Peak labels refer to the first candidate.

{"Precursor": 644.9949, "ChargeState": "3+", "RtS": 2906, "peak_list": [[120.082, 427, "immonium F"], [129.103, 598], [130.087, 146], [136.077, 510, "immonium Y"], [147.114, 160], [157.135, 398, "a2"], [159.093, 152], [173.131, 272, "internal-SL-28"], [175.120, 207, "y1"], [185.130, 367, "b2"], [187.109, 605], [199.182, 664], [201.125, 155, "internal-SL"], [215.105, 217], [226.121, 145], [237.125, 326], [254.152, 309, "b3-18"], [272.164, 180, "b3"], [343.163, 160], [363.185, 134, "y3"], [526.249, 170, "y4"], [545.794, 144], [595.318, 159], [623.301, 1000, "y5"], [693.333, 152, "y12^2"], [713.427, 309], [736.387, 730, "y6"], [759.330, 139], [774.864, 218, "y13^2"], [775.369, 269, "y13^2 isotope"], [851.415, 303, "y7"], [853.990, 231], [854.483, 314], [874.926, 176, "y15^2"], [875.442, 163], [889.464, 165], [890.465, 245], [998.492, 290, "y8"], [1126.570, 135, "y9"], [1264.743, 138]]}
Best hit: IASLYGSDKFDLPYGMR
Certainty: 0.99
PTMs: none
Elemental formula: C88H133N21O26S
Calculated monoisotopic mass: 1931.9451 Da
Backbone bonds with an ion: 12 of 16
Species: Homo sapiens
Precursor neutral mass: 1931.963 Da
Residues whose order the peaks leave open: I1-A2, G6-D8, G15-M16

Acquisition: Sample from Homo sapiens. Peptides were generated by digestion with trypsin. Fragmentation was done with HCD.